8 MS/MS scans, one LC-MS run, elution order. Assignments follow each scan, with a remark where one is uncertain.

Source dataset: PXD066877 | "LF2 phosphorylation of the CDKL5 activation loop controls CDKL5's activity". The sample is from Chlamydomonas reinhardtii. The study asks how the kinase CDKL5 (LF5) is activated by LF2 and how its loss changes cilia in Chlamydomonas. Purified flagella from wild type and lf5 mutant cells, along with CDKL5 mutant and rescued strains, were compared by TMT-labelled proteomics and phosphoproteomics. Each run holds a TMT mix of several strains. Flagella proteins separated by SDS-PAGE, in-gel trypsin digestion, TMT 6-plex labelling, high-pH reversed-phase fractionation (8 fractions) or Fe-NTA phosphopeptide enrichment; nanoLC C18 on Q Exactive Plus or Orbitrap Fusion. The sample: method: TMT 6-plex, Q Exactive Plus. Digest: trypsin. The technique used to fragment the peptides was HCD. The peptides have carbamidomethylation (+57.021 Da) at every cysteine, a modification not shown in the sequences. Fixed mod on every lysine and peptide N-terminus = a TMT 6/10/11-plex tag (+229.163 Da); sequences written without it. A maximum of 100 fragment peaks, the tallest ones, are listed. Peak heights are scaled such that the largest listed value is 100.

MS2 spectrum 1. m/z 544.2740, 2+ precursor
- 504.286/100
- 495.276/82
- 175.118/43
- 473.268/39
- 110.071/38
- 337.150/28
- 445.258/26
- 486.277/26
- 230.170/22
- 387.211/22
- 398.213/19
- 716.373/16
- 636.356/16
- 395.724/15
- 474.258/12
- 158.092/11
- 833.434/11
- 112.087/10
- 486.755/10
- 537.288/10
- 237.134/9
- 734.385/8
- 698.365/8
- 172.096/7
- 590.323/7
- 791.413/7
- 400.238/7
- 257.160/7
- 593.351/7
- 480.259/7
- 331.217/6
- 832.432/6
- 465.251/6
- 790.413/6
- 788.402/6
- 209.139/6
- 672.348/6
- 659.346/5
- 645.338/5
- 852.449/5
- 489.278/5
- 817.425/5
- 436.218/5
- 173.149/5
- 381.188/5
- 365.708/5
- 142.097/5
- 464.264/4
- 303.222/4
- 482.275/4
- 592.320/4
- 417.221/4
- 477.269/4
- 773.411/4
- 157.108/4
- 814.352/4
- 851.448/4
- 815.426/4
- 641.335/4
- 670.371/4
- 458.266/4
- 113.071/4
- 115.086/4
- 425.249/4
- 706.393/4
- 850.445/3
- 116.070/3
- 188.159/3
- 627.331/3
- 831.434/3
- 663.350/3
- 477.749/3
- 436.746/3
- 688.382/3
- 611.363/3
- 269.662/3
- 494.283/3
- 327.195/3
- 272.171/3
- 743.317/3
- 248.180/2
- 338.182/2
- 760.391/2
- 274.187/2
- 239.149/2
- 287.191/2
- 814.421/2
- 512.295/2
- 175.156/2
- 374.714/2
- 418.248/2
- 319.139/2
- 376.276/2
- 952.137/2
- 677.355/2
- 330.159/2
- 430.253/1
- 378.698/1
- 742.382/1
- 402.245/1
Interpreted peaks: [(112.087, "immonium R-17"), (157.108, "y1-18"), (158.092, "y1-17"), (175.118, "y1"), (230.170, "tag ion"), (257.160, "y2-17"), (274.187, "y2"), (303.222, "a1"), (331.217, "b1"), (400.238, "b2-98"), (402.245, "y4"), (489.278, "y5"), (590.323, "y6"), (645.338, "b5-98"), (659.346, "y7-98"), (716.373, "b6-98"), (743.317, "b5"), (814.352, "b6")]
Assignment: TS[Phospho]TSGAVR
Estimated probability: 75%
Runners-up: TST[Phospho]SGAVR (confidence 20%)
The peaks do not settle the modification site.

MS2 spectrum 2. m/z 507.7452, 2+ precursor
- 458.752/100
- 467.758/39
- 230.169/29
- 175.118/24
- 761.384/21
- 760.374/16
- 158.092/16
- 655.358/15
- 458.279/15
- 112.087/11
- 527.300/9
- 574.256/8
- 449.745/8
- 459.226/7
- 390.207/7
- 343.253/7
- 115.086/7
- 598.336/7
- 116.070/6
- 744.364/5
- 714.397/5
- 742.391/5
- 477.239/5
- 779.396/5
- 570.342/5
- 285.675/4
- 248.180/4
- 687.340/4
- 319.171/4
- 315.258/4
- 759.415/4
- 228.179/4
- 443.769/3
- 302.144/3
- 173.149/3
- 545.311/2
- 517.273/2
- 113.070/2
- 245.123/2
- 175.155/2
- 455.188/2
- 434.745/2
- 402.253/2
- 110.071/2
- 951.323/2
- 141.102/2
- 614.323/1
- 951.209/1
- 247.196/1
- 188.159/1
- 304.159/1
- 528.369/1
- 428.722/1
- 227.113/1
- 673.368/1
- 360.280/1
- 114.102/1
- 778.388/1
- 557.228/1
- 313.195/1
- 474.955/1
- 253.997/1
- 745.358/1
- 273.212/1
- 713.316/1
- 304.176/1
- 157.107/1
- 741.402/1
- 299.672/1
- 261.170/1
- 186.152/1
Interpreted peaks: [(112.087, "immonium R-17"), (157.107, "y1-18"), (158.092, "y1-17"), (175.118, "y1"), (230.169, "tag ion"), (245.123, "y2-17"), (302.144, "y3-17"), (315.258, "a1"), (319.171, "y3"), (343.253, "b1"), (390.207, "y4"), (458.279, "b2"), (458.752, "precursor-98^2"), (459.226, "y5-98"), (527.300, "b3-98"), (574.256, "y6-98"), (598.336, "b4-98"), (655.358, "b5-98"), (742.391, "b6-98")]
Assignment: LDS[Phospho]AGSR
Estimated probability: 99%
Runners-up: nothing close
Precursor mass error: +1.2 ppm
Intensity explained: 58%
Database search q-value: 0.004
Order not shown by the fragments: G5-S6

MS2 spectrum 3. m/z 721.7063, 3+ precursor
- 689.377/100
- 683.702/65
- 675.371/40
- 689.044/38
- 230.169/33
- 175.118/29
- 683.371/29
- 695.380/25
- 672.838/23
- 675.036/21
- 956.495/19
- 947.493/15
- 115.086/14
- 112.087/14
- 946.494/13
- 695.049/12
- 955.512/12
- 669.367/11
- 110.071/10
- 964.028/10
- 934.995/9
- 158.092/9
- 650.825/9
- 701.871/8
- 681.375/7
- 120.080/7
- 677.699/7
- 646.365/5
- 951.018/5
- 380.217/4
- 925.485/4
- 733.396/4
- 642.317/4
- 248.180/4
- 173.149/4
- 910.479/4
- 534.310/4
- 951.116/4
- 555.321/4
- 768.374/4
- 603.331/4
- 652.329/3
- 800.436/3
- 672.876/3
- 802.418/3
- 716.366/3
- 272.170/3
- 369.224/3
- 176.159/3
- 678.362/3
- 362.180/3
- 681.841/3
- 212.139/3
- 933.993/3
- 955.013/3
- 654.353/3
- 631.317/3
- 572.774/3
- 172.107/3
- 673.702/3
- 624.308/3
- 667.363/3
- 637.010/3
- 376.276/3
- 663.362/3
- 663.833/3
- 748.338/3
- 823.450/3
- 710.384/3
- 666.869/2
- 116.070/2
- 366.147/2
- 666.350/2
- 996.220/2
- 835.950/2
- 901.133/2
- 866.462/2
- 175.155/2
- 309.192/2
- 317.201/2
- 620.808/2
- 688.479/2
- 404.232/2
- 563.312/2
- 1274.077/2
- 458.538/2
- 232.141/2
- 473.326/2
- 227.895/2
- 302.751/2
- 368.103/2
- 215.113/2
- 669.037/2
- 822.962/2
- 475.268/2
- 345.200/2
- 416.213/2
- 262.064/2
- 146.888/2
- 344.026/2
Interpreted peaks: [(112.087, "immonium R-17"), (120.080, "immonium F"), (158.092, "y1-17"), (175.118, "y1"), (215.113, "y2-17"), (230.169, "tag ion"), (232.141, "y2"), (317.201, "b1"), (362.180, "y3-17"), (380.217, "b6^2"), (404.232, "b2"), (475.268, "b3"), (555.321, "b9^2"), (603.331, "b5"), (646.365, "y6"), (666.869, "b12-98^2"), (689.044, "precursor-98^3"), (710.384, "b13-98^2"), (716.366, "y7-17"), (733.396, "y7"), (802.418, "y8-98"), (956.495, "y10-98")]
Assignment: SSAGARPPRPGS[Phospho]SPVAFGR
Estimated probability: 98%
Runners-up: nothing close
Precursor mass error: +1.0 ppm
Intensity explained: 25%
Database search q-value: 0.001
Order not shown by the fragments: G4-A5, P7-R9, P10-S12, P14-F17

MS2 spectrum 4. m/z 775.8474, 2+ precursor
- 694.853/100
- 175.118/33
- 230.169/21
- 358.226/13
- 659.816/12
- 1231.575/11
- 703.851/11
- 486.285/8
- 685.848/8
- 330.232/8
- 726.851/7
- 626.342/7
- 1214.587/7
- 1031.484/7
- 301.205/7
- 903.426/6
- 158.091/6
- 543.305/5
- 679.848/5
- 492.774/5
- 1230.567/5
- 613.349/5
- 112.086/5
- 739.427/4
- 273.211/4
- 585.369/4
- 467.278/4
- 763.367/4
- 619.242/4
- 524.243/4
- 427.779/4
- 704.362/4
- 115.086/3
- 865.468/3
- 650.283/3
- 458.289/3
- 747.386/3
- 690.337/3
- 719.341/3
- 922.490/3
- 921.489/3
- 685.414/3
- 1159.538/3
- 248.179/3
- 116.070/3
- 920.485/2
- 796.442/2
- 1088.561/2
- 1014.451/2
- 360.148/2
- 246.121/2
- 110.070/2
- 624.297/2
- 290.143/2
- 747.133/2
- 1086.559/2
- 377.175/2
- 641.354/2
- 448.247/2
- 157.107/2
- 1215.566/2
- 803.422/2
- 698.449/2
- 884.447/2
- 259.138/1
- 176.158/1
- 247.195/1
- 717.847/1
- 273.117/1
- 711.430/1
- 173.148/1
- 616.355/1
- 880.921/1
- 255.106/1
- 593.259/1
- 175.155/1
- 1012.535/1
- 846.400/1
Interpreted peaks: [(112.086, "immonium R-17"), (157.107, "y1-18"), (158.091, "y1-17"), (175.118, "y1"), (230.169, "tag ion"), (273.117, "y2-17"), (290.143, "y2"), (330.232, "a1"), (358.226, "b1"), (360.148, "y3-17"), (377.175, "y3"), (458.289, "a2"), (486.285, "b2"), (524.243, "y4"), (543.305, "b3"), (593.259, "y5-98"), (626.342, "b4-64"), (650.283, "y6-98"), (690.337, "b4"), (726.851, "precursor-98^2"), (739.427, "b5-64"), (763.367, "y7-98"), (796.442, "b6-64"), (803.422, "b5")]
Assignment: QQGM[Oxidation]LGS[Phospho]FSDR
Estimated probability: 99%
Runners-up: nothing close
Precursor mass error: +0.2 ppm
Intensity explained: 35%
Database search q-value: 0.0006
Order not shown by the fragments: G6-S7

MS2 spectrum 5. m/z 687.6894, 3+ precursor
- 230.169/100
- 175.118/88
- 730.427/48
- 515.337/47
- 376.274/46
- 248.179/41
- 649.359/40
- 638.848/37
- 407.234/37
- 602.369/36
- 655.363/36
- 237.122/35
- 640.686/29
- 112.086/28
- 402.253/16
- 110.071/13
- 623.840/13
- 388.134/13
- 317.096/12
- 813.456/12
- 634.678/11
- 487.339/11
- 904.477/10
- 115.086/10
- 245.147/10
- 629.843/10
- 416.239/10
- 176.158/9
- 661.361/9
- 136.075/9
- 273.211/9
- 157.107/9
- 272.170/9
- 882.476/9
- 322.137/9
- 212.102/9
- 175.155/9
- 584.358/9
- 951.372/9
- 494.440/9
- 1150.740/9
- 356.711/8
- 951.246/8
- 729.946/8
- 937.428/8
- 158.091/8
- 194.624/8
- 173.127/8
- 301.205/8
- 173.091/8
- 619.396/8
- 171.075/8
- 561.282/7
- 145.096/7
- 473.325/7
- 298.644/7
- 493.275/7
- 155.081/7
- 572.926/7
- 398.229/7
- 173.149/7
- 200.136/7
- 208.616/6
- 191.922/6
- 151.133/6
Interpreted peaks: [(112.086, "immonium R-17"), (157.107, "y1-18"), (158.091, "y1-17"), (175.118, "y1"), (194.624, "y3^2"), (230.169, "tag ion"), (245.147, "y4^2"), (273.211, "a1"), (301.205, "b1"), (402.253, "b2"), (487.339, "a3"), (515.337, "b3"), (584.358, "b4-18"), (602.369, "b4"), (730.427, "b5"), (813.456, "b6-18")]
Assignment: ATLSQTATSLTS[Phospho]TTGRR
Estimated probability: 25%
Runners-up: ATLSQTATSLTST[Phospho]TGRR (confidence 15%); ATLSQTATS[Phospho]LTSTTGRR (confidence 15%); ATLSQTATSLT[Phospho]STTGRR (confidence 15%)
The peaks do not settle the modification site.

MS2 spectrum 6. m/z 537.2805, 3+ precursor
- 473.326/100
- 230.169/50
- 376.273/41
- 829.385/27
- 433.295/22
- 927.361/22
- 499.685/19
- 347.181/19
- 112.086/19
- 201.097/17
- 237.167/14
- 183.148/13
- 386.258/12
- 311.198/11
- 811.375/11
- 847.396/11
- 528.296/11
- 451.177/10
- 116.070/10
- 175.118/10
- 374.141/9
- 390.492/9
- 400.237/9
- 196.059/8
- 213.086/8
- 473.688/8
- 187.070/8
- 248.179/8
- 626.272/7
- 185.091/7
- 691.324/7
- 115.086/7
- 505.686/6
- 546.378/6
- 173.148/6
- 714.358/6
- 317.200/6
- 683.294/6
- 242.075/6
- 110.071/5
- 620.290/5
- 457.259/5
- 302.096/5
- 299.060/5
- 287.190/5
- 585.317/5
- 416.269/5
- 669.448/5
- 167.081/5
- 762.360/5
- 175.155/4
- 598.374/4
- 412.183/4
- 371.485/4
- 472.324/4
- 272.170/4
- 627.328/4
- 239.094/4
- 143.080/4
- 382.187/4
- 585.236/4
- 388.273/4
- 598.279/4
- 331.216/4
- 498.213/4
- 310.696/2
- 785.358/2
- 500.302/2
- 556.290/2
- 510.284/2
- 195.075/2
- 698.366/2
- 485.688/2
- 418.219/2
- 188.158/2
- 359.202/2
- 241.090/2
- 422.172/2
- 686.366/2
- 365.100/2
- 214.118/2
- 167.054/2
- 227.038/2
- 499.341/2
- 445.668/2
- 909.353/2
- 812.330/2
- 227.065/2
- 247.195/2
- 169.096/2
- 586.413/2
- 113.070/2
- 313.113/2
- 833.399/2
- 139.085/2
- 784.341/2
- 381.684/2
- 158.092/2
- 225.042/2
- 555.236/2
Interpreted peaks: [(230.169, "tag ion"), (237.167, "y2^2"), (302.096, "int(GED)"), (331.216, "b1"), (376.273, "y1"), (400.237, "b2-98"), (457.259, "b3-98"), (473.326, "y2"), (498.213, "b2"), (528.296, "y8^2"), (555.236, "b3"), (585.317, "b5-98"), (586.413, "y3"), (598.279, "a4"), (626.272, "b4"), (683.294, "b5"), (714.358, "b6-98"), (784.341, "a6"), (812.330, "b6"), (829.385, "b7-98"), (909.353, "b7-18"), (927.361, "b7")]
Assignment: TS[Phospho]GAGEDPLPK
Estimated probability: 95%
Runners-up: nothing close
Precursor mass error: +1.9 ppm
Intensity explained: 42%
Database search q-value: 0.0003
Order not shown by the fragments: none

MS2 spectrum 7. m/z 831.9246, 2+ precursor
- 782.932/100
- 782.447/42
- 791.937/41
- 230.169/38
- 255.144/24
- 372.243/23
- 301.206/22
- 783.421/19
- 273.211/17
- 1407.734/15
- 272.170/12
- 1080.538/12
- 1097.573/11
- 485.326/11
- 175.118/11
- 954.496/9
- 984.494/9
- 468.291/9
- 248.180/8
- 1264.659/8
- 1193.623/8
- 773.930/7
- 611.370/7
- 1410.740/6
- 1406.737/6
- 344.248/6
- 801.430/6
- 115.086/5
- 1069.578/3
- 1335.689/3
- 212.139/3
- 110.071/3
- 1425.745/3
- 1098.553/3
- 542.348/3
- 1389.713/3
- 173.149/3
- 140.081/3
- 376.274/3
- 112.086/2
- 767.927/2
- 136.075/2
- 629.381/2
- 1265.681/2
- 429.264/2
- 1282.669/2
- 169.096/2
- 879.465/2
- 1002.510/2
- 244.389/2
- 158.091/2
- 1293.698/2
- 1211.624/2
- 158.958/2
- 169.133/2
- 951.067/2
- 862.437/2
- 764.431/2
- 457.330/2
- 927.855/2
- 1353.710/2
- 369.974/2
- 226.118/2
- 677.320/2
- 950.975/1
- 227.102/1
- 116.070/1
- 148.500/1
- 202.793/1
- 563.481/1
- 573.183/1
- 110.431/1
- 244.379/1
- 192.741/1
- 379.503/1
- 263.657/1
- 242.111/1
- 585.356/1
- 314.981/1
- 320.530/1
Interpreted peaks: [(112.086, "immonium R-17"), (158.091, "y1-17"), (175.118, "y1"), (230.169, "tag ion"), (255.144, "y2-17"), (272.170, "y2"), (273.211, "a1"), (301.206, "b1"), (344.248, "a2"), (372.243, "b2"), (457.330, "a3"), (468.291, "y4"), (485.326, "b3"), (542.348, "b4"), (611.370, "b5-98"), (764.431, "y8-18"), (782.447, "y8"), (782.932, "precursor-98^2"), (783.421, "b7-98"), (879.465, "y9-18"), (954.496, "y10"), (984.494, "b10-98"), (1080.538, "y12-98"), (1097.573, "b11-98"), (1193.623, "y13-98"), (1264.659, "y14-98"), (1293.698, "b13-98")]
Assignment: AALGS[Phospho]GDGSGLPVPR
Estimated probability: 98%
Runners-up: nothing close
Precursor mass error: +0.3 ppm
Intensity explained: 69%
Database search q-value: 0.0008
Order not shown by the fragments: G6-D7, G8-L11, P12-V13

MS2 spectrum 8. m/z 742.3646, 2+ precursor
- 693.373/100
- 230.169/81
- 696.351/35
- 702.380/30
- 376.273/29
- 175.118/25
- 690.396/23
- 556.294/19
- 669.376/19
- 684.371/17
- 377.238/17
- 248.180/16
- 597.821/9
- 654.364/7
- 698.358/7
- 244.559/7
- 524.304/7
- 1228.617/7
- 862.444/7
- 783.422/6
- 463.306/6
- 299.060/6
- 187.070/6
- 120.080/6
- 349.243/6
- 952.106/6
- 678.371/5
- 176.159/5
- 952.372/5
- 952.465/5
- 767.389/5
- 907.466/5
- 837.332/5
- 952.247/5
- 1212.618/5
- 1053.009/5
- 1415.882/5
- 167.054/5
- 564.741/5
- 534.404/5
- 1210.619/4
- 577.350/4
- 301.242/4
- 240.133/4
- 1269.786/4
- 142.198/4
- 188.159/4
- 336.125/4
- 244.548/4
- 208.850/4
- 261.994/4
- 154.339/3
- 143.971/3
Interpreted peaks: [(120.080, "immonium F"), (230.169, "tag ion"), (349.243, "a1"), (376.273, "y1"), (377.238, "b1"), (463.306, "y2"), (524.304, "b2"), (690.396, "y5-98"), (693.373, "precursor-98^2"), (696.351, "b4"), (767.389, "b5"), (862.444, "y7-98")]
Assignment: FFGDASS[Phospho]SK
Estimated probability: 55%
Runners-up: FFGDAS[Phospho]SSK (confidence 40%)
The peaks do not settle the modification site.